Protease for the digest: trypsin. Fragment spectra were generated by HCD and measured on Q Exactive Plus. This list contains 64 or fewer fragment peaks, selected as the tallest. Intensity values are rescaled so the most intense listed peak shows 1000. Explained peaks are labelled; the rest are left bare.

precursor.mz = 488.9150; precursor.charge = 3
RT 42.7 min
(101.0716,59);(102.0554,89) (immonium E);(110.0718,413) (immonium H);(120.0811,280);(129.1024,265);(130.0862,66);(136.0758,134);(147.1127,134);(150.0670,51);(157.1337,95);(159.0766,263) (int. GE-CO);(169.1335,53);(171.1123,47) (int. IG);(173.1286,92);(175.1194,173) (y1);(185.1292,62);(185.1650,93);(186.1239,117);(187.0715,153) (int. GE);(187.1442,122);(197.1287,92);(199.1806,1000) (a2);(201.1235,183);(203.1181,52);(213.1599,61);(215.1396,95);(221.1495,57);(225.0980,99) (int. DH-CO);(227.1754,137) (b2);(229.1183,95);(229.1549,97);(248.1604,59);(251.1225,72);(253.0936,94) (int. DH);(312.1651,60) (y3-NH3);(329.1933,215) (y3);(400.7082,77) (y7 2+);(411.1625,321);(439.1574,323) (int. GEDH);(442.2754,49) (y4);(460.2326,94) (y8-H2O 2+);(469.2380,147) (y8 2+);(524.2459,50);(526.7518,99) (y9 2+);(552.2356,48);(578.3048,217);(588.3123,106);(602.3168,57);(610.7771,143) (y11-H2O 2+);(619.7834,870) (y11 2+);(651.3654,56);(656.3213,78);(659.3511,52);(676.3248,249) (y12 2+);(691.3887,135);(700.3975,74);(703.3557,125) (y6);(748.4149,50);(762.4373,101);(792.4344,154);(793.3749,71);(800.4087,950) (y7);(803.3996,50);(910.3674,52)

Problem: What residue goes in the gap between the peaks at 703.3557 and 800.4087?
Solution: Peak-to-peak difference 97.0530; matches proline (P), residue mass 97.0528.

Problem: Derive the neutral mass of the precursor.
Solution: Using (m/z − 1.00728) × 3, the mass is 1463.723 Da.

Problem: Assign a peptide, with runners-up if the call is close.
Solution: LIGEDHPTC[+57.0215]LPGR [near certain, 99%]

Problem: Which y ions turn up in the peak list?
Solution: y1, y3, y4, y6, y7, y8, y9, y11 and y12.

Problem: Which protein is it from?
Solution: phenylalanine--tRNA ligase (GL50803_0016760, A8BZ27, Giardia intestinalis), residues 538 to 550.

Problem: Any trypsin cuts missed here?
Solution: None were missed.